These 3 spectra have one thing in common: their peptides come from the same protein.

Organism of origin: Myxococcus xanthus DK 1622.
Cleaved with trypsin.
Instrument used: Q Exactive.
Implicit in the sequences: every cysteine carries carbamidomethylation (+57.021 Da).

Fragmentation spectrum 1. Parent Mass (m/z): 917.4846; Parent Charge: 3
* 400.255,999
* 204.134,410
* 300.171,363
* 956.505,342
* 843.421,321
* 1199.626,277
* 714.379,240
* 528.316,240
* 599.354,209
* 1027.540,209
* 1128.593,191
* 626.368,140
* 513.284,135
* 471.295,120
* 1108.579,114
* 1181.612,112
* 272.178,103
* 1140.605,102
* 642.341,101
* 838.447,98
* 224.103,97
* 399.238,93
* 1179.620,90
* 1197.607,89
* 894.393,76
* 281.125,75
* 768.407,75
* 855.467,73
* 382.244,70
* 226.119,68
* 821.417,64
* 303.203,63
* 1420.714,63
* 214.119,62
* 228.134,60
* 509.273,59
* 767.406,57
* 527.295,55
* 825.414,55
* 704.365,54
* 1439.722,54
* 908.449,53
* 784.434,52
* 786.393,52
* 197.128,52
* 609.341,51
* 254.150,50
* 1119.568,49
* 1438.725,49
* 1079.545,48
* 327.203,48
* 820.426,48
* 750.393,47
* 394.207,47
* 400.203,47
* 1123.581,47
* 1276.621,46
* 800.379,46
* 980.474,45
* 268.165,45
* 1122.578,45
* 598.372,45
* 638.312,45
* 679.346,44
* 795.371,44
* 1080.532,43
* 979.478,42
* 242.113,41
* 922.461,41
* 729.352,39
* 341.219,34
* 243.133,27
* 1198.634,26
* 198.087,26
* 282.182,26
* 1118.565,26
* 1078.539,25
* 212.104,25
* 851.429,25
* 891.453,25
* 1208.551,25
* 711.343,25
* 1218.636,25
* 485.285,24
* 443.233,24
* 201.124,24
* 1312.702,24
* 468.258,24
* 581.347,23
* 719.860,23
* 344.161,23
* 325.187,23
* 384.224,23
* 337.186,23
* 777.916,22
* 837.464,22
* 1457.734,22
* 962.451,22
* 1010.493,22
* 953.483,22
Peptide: LWVNLGTADGLGPGSIATALEDAGAPVGK
Reliability: near certain
Lower-ranked matches: nothing close
Fragment ions:
204.134 y2 +GK
303.203 y3 +V
400.255 y4 +P
471.295 y5 +A
528.316 y6 +G
599.354 y7 +A
714.379 y8 +D
843.421 y9 +E
956.505 y10 +L
1128.593 y12 +TA
1199.626 y13 +A
1312.702 y14 +I
1119.568 y25 2+
300.171 b2 +LW
399.238 b3 +V
513.284 b4 +N
626.368 b5 +L
784.434 b7 +GT
855.467 b8 +A
1027.540 b10 +DG
1140.605 b11 +L
1197.607 b12 +G
1438.725 b15 +PGS
382.244 y4-H2O
825.414 y9-H2O
1181.612 y13-H2O
1439.722 y16-NH3
768.407 y17-H2O 2+
609.341 b5-NH3
767.406 b7-NH3
837.464 b8-H2O
838.447 b8-NH3
953.483 b9-NH3
1010.493 b10-NH3
1122.578 b11-H2O
1123.581 b11-NH3
1179.620 b12-H2O
1420.714 b15-H2O
272.178 a2
485.285 a4
598.372 a5
197.128 int PV
201.124 int SI
212.104 int GPG
214.119 int VN
224.103 int PGS-H2O
226.119 int GAP
228.134 int NL
242.113 int PGS
243.133 int LE
254.150 int PVG
268.165 int LGP
325.187 int GLGP
327.203 int VNL
384.224 int VNLG
Likely interfering peptide: TPPPADELSAVQSYLAGSFLLQNSSR, 3+, precursor 916.80. Ions: y6 704.365, b10 979.478, b11 1078.539, y10 1108.579

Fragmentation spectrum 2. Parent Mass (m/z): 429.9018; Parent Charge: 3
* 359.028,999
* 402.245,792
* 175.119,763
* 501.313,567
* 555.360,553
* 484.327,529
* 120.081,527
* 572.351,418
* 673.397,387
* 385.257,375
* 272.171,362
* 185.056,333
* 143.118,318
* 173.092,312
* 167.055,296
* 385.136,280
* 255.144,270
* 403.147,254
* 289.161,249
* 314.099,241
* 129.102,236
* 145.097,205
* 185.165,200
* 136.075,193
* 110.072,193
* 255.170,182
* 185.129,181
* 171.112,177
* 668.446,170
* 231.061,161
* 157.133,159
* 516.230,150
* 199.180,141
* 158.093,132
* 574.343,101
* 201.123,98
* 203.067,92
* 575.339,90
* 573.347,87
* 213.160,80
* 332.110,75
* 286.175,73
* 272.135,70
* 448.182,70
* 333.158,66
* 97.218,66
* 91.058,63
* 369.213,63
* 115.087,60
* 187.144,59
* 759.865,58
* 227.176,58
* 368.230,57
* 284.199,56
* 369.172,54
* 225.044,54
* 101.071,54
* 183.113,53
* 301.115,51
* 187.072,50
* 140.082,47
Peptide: DDTALVTAVLNR
Reliability: near certain
Lower-ranked matches: nothing close
Fragment ions:
175.119 y1 +R
289.161 y2 +N
402.245 y3 +L
501.313 y4 +V
572.351 y5 +A
673.397 y6 +T
231.061 b2 +DD
332.110 b3 +T
403.147 b4 +A
516.230 b5 +L
158.093 y1-NH3
272.135 y2-NH3
314.099 b3-H2O
385.136 b4-H2O
203.067 a2
284.199 int ALV
286.175 int TAL

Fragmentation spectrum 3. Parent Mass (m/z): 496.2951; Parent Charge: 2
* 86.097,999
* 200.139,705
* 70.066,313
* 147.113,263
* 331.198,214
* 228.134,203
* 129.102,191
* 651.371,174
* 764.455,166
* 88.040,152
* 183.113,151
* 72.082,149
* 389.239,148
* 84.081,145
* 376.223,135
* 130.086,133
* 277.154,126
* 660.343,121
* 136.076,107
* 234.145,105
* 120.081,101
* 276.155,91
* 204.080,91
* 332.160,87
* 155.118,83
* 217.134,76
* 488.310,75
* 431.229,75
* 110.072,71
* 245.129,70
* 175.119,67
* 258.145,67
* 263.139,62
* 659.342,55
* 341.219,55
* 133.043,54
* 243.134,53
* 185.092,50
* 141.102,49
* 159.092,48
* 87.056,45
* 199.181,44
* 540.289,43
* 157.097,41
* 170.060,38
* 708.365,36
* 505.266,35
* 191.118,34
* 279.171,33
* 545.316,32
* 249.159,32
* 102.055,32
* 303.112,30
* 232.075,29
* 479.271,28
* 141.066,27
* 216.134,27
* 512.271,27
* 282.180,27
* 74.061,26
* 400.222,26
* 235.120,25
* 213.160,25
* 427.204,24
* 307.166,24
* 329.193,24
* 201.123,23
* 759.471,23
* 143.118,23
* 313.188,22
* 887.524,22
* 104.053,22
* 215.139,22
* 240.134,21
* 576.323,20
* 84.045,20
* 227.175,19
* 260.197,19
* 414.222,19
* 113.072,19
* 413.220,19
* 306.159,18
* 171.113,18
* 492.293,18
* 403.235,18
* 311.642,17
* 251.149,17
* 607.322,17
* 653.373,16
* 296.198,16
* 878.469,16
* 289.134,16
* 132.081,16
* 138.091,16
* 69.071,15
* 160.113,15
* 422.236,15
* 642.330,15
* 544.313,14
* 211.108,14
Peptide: NLIYVLEK
Reliability: near certain
Lower-ranked matches: nothing close
Fragment ions:
147.113 y1 +K
276.155 y2 +E
389.239 y3 +L
488.310 y4 +V
651.371 y5 +Y
764.455 y6 +I
228.134 b2 +NL
341.219 b3 +I
129.102 y1-H2O
130.086 y1-NH3
258.145 y2-H2O
211.108 b2-NH3
87.056 a1
200.139 a2
199.181 int LI-CO
213.160 int VL
215.139 int LE-CO
227.175 int LI
243.134 int LE
249.159 int IY-CO
263.139 int YV
277.154 int IY
376.223 int IYV
505.266 int YVLE
72.082 imm. V
84.045 imm. E-H2O
84.081 imm. K-NH3
86.097 imm. L/I
102.055 imm. E
136.076 imm. Y

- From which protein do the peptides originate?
  ATP-dependent helicase, DEAD/DEAH-box family (dedA, Q1D015).

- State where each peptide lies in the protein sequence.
  NLIYVLEK (258-265), DDTALVTAVLNR (279-290), LWVNLGTADGLGPGSIATALEDAGAPVGK (548-576).

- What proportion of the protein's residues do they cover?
  Of 808 residues, they cover 49 (6%).